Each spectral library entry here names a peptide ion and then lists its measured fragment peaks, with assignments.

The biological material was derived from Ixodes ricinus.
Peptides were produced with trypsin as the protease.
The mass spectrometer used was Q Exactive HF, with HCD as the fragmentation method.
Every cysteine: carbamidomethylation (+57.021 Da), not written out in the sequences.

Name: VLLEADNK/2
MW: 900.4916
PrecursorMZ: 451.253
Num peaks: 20
120.081 19
129.102 43 y1-H2O
134.083 18
147.113 21 y1
175.119 27
185.165 88 a2
188.467 17
202.197 16
213.159 40 b2
218.121 17
230.146 100
255.638 17
261.157 40 y2
307.255 45
376.181 18 y3
407.699 17
447.219 28 y4
572.165 24
576.263 31 y5
689.341 48 y6
Assignment confidence: near certain